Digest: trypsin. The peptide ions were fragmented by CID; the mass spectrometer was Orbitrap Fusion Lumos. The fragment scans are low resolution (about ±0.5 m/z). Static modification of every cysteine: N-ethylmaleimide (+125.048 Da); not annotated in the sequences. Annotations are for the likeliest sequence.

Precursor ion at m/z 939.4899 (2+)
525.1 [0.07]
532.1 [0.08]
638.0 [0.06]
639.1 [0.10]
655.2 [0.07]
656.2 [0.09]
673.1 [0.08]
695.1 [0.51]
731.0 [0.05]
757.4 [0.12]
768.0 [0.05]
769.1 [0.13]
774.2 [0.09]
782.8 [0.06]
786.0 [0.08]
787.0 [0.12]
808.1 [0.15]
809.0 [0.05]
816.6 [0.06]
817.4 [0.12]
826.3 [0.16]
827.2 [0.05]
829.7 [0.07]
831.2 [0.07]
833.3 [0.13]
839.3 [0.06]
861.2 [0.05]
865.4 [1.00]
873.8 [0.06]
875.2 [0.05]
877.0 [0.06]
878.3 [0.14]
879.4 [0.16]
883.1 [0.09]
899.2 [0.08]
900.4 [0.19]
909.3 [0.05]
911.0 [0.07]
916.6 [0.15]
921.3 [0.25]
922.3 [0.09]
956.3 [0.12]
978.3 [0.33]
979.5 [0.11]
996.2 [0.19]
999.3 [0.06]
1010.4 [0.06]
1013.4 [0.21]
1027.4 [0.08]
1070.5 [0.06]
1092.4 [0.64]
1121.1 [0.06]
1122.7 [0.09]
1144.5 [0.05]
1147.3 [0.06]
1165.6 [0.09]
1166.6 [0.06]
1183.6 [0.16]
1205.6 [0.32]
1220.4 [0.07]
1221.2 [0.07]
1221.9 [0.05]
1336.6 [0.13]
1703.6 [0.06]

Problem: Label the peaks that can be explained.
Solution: y4 532.1 | y5 695.1 | y7 865.4 | y8 978.3 | y9 1092.4 | y10 1205.6 | y11 1336.6 | y13²⁺ 782.8 | y14²⁺ 826.3 | y15²⁺ 883.1 | b8 900.4 | b9 1013.4 | b10 1070.5 | b11 1183.6 | b15 1703.6 | y14-H2O²⁺ 817.4 | y15-H2O²⁺ 873.8 | b5-NH3 525.1 | b6-H2O 655.2 | b6-NH3 656.2 | b11-H2O 1165.6 | y8 M+1 979.5

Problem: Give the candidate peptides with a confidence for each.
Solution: LLSNNMINLGIYEEVR [99%]

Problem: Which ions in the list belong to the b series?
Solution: b8, b9, b10, b11 and b15.

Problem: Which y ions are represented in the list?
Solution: y4, y5, y7, y8, y9, y10, y11, y13, y14 and y15.